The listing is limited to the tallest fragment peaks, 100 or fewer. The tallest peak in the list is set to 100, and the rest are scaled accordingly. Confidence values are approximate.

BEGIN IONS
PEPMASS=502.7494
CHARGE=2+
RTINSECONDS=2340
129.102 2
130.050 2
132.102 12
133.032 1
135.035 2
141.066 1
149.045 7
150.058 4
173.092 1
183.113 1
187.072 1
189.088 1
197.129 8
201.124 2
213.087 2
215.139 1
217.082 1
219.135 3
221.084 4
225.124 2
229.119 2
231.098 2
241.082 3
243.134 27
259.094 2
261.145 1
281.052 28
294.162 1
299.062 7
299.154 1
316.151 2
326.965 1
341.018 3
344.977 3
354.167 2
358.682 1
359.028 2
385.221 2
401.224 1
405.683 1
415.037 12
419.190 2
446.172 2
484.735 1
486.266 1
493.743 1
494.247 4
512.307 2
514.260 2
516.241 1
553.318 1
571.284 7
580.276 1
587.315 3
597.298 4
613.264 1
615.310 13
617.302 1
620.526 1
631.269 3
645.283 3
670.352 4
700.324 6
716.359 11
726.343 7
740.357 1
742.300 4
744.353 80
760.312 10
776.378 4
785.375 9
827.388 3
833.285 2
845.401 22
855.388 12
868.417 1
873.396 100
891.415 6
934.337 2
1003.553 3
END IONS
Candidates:
#1 LDRETEEL [0.75]
#2 LDRETEEI [0.25]
These differ only by I and L, which have the same mass.
Ion assignments under the best match: [(132.102, "y1 +L"), (261.145, "y2 +E"), (776.378, "y6"), (891.415, "y7 +D"), (229.119, "b2 +LD"), (385.221, "b3 +R"), (514.260, "b4 +E"), (615.310, "b5 +T"), (744.353, "b6 +E"), (873.396, "b7 +E"), (243.134, "y2-H2O"), (597.298, "b5-H2O"), (299.154, "b5-H2O++"), (726.343, "b6-H2O"), (855.388, "b7-H2O"), (201.124, "a2"), (486.266, "a4"), (587.315, "a5"), (716.359, "a6"), (845.401, "a7"), (493.743, "prec-H2O++"), (213.087, "int(ET-H2O)"), (231.098, "int(ET)"), (241.082, "int(EE-H2O)"), (259.094, "int(EE)"), (516.241, "int(RETE)")]

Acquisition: This one is from Homo sapiens. The sample: material: primary tumor tissue (large intestine); clinical group: colorectal adenocarcinoma; extract: HLA class I peptides (W6/32 immunoprecipitation). Note that the peptides were measured with no protease digestion. Acquisition was done on Orbitrap Ascend.